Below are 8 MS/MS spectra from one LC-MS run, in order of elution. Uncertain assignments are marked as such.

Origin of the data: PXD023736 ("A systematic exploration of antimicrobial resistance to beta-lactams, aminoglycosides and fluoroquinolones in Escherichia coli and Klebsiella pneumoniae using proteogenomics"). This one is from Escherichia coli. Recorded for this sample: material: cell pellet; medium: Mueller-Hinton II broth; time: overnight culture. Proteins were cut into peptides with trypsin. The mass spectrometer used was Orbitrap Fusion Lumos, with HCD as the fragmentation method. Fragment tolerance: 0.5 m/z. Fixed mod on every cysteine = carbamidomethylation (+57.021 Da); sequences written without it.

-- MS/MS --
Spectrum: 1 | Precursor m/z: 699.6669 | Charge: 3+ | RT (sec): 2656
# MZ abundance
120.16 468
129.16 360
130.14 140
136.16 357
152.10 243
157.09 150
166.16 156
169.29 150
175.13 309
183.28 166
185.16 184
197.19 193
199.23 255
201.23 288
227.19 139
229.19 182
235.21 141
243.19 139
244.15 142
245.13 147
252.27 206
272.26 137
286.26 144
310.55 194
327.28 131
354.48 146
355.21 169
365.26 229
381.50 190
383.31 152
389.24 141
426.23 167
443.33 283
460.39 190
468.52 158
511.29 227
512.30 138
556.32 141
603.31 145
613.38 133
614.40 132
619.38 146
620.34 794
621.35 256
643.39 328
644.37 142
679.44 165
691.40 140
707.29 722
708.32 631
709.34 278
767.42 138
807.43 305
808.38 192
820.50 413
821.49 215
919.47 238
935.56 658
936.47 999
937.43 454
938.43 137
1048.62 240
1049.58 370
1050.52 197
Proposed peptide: NHLNGN(deam)GVEIIDISPMGCR
Confidence in the match: 0.50
Next best: NHLN(deam)GNGVEIIDISPMGCR 0.45
Peak labels (top candidate): y1 (175.13), y5 (620.34), y6 (707.29), y7 (820.50), y8 (935.56), y9 (1048.62), b2 (252.27), b3 (365.26), b3 2+ (183.28), b8 (807.43), b9 (936.47), b10 (1049.58), y5-NH3 (603.31), y5 isotope (621.35), b8 isotope (808.38), y7 isotope (821.49), b9 isotope (937.43), b10 isotope (1050.52)

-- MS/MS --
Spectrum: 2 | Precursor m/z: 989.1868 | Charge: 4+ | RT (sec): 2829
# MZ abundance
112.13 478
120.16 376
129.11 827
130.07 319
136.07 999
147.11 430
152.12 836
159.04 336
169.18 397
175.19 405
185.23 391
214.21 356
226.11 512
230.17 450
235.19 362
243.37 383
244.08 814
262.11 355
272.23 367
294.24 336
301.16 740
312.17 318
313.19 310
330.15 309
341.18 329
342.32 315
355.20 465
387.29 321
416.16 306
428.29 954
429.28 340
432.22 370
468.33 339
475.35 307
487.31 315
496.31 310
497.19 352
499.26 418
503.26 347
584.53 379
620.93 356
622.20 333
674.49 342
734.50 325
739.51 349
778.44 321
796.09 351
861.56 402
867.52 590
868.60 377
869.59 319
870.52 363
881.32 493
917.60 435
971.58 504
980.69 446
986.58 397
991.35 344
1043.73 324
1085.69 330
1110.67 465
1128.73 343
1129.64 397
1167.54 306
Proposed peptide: GDVNEETFNEAYMMHTTTSPHYGIVASTETAAAMM(ox)K at M+2
Confidence in the match: 0.65
Next best: GDVNEETFNEAYMMHTTTSPHYGIVASTETAAAM(ox)MK at M+2 0.10; GDVN(deam)EETFNEAYMMHTTTSPHYGIVASTETAAAMM(ox)K at M+1 0.10; GDVNEETFN(deam)EAYMMHTTTSPHYGIVASTETAAAMM(ox)K at M+1 0.05
Peak labels (top candidate): y1 (147.11), y2 (294.24), y4 (496.31), y7 (739.51), y19 2+ (991.35), b3 (272.23), b20 2+ (1128.73), y1-H2O (129.11), a3 (244.08), imm. F (120.16), imm. Y (136.07)

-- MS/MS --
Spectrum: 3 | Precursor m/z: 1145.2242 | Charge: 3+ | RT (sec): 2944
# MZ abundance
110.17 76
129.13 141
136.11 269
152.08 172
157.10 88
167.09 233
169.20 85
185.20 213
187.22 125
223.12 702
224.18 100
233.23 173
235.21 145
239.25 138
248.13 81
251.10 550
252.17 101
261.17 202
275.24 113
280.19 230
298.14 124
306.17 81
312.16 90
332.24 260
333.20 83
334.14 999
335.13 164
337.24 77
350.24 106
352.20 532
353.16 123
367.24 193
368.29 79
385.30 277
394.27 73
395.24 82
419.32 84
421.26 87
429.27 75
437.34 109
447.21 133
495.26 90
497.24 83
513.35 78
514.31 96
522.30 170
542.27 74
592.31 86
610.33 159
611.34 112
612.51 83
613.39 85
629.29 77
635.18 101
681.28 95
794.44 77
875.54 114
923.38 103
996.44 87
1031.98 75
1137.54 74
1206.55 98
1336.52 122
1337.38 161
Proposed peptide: SYTLPSLPYAYDALEPHFDKQ(deam)TMEIHHTK
Confidence in the match: 0.65
Next best: SYTLPSLPYAYDALEPHFDKQTMEIHHTK at M+1 0.15
Peak labels (top candidate): y2 (248.13), y3 (385.30), y4 (522.30), y5 (635.18), y8 (996.44), y14 2+ (875.54), y17 2+ (1031.98), y20 2+ (1206.55), y22 2+ (1336.52), b2 (251.10), b3 (352.20), y1-H2O (129.13), y3-H2O (367.24), b3-H2O (334.14), b4-H2O (447.21), a2 (223.12), b2-H2O or b4 2+ (233.23), imm. H (110.17), imm. Y (136.11), b3 isotope (353.16)

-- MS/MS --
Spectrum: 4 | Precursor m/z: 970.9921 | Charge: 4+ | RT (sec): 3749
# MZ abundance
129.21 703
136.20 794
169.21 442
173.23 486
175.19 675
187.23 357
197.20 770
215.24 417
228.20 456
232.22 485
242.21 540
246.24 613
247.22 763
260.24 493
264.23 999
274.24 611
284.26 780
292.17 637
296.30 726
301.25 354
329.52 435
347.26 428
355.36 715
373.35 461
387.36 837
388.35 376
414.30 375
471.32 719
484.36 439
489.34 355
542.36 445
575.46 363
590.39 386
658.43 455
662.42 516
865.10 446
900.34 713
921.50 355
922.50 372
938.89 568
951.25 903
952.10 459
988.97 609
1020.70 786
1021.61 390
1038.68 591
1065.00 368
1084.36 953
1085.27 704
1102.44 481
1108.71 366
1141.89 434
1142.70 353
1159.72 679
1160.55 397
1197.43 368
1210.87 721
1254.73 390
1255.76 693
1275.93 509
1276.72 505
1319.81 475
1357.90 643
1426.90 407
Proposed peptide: QYITALNIIHYMHDKYSYEASLMALHDRDVIR at M+1
Confidence in the match: 0.55
Peak labels: y1 (175.19), y3 (387.36), y5 (658.43), y16 2+ (938.89), y18 2+ (1084.36), y19 2+ (1141.89), y21 2+ (1275.93), b2 (292.17), b15 2+ (921.50), a2 (264.23), imm. Y (136.20)

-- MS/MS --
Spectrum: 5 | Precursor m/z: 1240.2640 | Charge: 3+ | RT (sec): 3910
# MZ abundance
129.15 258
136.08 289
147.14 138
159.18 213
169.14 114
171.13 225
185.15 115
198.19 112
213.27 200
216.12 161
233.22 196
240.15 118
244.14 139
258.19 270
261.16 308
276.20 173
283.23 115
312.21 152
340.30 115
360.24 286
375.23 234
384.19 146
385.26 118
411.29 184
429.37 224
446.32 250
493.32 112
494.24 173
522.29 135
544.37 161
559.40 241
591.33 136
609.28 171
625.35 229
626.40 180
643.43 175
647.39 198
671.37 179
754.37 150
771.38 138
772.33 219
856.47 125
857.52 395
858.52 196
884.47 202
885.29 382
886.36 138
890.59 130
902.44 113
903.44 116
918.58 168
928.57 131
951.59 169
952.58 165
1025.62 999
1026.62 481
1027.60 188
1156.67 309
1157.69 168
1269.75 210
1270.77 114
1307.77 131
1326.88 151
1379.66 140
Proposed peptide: QSWHSYIPYTDRIEYLGGCVNEMPYVLAVEK at M+1
Confidence in the match: 0.80
Next best: QSWHSYIPYTDRIEYLGGCVN(deam)EMPYVLAVEK 0.05
Peak labels (top candidate): y1 (147.14), y2 (276.20), y3 (375.23), y4 (446.32), y5 (559.40), y7 2+ (411.29), y8 (918.58), b2 (216.12), b7 (902.44), y1-H2O (129.15), y2-H2O (258.19), y4-NH3 (429.37), y26-H2O 3+ (1025.62), b2-H2O (198.19), b3-H2O (384.19), b4-NH3 (522.29), b5-NH3 (609.28), b6-H2O (771.38), b6-NH3 (772.33), b7-H2O (884.47), b7-NH3 (885.29), imm. Y (136.08), imm. W (159.18), b7-NH3 isotope (886.36)

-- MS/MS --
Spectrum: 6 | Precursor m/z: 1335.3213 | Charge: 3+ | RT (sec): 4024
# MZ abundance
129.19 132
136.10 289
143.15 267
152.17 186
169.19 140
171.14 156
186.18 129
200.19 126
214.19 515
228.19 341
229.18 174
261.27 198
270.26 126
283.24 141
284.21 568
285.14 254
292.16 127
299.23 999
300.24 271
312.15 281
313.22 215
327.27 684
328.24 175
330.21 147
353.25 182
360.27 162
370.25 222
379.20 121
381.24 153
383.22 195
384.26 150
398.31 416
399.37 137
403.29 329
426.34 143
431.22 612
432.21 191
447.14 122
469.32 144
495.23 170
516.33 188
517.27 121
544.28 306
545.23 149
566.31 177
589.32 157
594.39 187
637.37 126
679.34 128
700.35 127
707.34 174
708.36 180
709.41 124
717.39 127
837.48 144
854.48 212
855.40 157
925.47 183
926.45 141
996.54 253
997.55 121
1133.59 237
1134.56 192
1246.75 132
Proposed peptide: VGGIVANNTYPADFIYQNMMIESNIIHAAHQNDVNK at M+2
Confidence in the match: 0.75
Next best: VGGIVANN(deam)TYPADFIYQNMMIESNIIHAAHQNDVNK at M+1 0.05
Peak labels (top candidate): y2 (261.27), y3 (360.27), y5 (589.32), y6 (717.39), y7 (854.48), y8 (925.47), y9 (996.54), y10 (1133.59), y11 (1246.75), b3 (214.19), b4 (327.27), b5 (426.34), y6-NH3 (700.35), y7-NH3 (837.48), b7-NH3 (594.39), b8-H2O (707.34), a3 (186.18), a4 (299.23), a5 (398.31), a2 or y1-H2O (129.19), imm. Y (136.10), y9 isotope (997.55), y10 isotope (1134.56)

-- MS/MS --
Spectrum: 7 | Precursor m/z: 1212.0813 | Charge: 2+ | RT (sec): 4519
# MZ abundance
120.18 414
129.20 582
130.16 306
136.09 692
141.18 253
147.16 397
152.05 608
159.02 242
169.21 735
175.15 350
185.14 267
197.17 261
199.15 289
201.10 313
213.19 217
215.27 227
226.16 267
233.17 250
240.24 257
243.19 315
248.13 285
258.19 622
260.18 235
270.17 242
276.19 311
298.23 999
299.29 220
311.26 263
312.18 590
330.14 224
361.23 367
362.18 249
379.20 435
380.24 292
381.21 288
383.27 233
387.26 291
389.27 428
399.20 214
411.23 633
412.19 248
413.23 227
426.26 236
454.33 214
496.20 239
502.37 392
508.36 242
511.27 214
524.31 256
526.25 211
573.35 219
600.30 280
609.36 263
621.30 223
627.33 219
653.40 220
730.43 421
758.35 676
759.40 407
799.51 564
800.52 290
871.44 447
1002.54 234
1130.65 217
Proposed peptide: CSMIEHIMQSMQFPAELIEK at M+1
Confidence in the match: 0.90
Peak labels: y1 (147.16), y2 (276.19), y3 (389.27), y4 (502.37), y7 (799.51), b2 (248.13), b3 (379.20), b5 (621.30), b6 (758.35), b7 (871.44), b8 (1002.54), b9 (1130.65), b10 2+ (609.36), y1-H2O (129.20), b3-H2O (361.23), imm. F (120.18), b6 isotope (759.40), y7 isotope (800.52)

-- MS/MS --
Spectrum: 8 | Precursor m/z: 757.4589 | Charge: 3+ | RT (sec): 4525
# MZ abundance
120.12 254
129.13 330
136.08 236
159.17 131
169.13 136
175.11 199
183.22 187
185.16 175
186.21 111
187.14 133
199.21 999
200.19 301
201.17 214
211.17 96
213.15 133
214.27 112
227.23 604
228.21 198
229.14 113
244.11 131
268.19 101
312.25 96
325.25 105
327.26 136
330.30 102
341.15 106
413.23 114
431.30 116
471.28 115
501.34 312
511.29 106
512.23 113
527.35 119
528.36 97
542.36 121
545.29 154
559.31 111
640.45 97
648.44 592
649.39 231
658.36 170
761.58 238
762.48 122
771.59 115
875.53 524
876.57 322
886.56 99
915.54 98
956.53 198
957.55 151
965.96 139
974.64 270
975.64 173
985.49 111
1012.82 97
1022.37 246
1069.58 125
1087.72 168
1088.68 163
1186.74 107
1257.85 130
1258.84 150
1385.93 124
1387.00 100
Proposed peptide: IILSDDKVKAVLVNIFGGIVR at M+1
Confidence in the match: 0.75
Peak labels: y1 (175.11), y5 (501.34), y6 (648.44), y7 (761.58), y8 (875.53), y9 (974.64), y10 (1087.72), y11 (1186.74), y12 (1257.85), y13 (1385.93), y18 2+ (965.96), y19 2+ (1022.37), b2 (227.23), a2 (199.21), a3 (312.25), b5 or b10 2+ (542.36), y9-H2O or y18-H2O 2+ (956.53), imm. F (120.12), y6 isotope (649.39), y7 isotope (762.48), y8 isotope (876.57), y9 isotope (975.64), y13 isotope (1387.00)